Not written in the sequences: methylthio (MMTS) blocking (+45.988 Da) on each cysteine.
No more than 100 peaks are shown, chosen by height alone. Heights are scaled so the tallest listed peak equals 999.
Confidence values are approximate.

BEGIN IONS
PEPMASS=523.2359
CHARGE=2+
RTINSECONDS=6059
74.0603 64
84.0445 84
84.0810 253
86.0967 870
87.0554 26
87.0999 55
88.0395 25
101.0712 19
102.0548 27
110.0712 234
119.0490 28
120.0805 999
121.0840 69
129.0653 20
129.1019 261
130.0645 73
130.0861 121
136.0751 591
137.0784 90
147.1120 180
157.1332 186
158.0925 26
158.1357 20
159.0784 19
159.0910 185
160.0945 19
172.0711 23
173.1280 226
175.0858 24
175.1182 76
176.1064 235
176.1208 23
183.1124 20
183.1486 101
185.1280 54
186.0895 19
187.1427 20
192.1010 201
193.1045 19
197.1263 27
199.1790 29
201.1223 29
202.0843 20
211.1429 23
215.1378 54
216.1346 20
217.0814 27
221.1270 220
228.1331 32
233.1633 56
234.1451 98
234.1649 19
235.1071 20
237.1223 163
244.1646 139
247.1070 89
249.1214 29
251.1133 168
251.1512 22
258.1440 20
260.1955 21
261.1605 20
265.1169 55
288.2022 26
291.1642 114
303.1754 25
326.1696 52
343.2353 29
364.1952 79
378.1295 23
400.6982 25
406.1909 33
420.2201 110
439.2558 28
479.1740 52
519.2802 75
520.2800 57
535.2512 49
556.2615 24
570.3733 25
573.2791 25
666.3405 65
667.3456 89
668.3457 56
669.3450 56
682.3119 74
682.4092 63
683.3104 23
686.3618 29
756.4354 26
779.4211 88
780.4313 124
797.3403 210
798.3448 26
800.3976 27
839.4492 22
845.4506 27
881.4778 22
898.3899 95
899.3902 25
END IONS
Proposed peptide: FTDFDWSK
Confidence in the match: 99%
PTMs: none
Monoisotopic mass: 1044.4553 Da
Share of listed intensity explained: 36%
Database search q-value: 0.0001
Protein: Probable NADPH:adrenodoxin oxidoreductase, mitochondrial (ARH1, P48360)
Species: Saccharomyces cerevisiae
Precursor neutral mass: 1044.457 Da
Peak assignments:
74.0603: immonium T
84.0810: immonium K-NH3
88.0395: immonium D
120.0805: immonium F
121.0840: immonium F 13C
129.1019: y1-H2O
130.0861: y1-NH3
147.1120: y1
159.0910: immonium W
160.0945: immonium W 13C
216.1346: y2-H2O
221.1270: a2
234.1451: y2
249.1214: b2
378.1295: internal DFD
420.2201: y3
479.1740: internal TDFD
535.2512: y4
682.3119: y5
683.3104: y5 13C
797.3403: y6
798.3448: y6 13C
898.3899: y7
899.3902: y7 13C

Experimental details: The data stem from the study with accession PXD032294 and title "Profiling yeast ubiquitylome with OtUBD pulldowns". Organism(s): Saccharomyces cerevisiae. Sample conditions: material: whole cell lysate, affinity pulldown eluate; medium: YPD; time: mid-exponential phase. Proteins were digested with trypsin. Instrument = Q Exactive.